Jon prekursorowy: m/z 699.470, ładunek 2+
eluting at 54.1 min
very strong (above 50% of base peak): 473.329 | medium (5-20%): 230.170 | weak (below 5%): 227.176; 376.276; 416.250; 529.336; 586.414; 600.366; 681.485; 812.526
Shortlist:
#1 (tmt)-WLAVLLPK(tmt) - very strong, 99%
Modified residues: a TMT 6/10/11-plex tag on the N-terminus and a TMT 6/10/11-plex tag on K8; Explained intensity: 100%; Cleavages seen: 6 of 7; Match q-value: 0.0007; Protein match: Beta-galactosidase (Glb1, A6I3N5); Taxon: Rattus norvegicus; Order not shown by the fragments: V4-L5
Interpreted peaks:
227.176,int LL
230.170,intact tag
376.276,y1
416.250,b1
473.329,y2
529.336,b2
586.414,y3
600.366,b3
681.485,y4-H2O
812.526,b5

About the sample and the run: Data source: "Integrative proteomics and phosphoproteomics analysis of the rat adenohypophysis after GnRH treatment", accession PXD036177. The material is from Rattus norvegicus. Experimental condition: material: adenohypophysis; multiplexed conditions: negative control and GnRH (gonadorelin) treated. The proteins underwent trypsin digestion. Instrument used: Q Exactive HF. Fragmentation used: HCD.